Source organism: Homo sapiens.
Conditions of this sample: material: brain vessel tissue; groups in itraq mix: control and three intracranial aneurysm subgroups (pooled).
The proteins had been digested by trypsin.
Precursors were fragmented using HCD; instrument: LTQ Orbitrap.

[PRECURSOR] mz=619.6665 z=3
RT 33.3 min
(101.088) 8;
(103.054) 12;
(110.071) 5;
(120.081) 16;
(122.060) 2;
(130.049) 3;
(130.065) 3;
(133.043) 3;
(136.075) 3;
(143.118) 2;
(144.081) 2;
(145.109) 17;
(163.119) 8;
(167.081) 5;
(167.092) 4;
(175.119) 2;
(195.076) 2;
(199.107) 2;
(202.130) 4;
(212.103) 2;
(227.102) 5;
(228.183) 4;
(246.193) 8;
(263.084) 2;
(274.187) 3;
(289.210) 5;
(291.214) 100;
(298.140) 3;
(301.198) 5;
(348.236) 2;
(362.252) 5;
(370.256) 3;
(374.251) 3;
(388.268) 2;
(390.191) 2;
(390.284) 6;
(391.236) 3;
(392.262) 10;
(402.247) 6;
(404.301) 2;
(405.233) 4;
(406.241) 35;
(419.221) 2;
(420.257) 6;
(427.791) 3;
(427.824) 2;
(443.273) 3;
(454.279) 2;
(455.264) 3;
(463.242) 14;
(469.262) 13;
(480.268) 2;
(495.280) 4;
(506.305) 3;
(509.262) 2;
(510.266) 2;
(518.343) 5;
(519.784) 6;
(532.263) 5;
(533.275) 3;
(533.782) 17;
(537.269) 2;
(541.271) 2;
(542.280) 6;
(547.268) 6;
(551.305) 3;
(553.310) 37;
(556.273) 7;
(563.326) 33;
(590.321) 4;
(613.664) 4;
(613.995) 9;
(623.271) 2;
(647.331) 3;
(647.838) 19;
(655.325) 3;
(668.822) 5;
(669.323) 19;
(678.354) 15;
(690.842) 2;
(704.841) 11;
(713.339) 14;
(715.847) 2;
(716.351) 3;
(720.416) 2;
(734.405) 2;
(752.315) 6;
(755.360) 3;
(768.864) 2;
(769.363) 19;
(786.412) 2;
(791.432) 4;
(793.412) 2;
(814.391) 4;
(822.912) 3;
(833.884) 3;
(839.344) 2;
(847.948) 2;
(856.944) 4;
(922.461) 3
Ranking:
  (itraq4)-MNFK(itraq4)QELN(deam)GNTK(itraq4) (prob. 0.99)
Elemental formula: C72[13C]9H133N20[15N]3O24S | Calculated monoisotopic mass: 1855.9828 Da | Error: -2.7 ppm | Share of listed intensity explained: 40% | Bonds covered: 9 of 11 | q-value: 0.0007 | Neutral mass: 1855.978 Da | Order not fixed by the main ion series: M1-N2, F3-K4
Identified fragments: imm. F 120.081, cleaved tag 145.109, y1-NH3 274.187, y1 291.214, y2-H2O 374.251, b2 390.191, y2 392.262, b4++ 405.233, b5++ 469.262, y3 506.305, a3 509.262, b6++ 533.782, y4 563.326, b7++ 590.321, prec-H2O+++ 613.664, prec-NH3+++ 613.995, b8++ 647.838, y5 678.354, y10++ 734.405, y6 791.432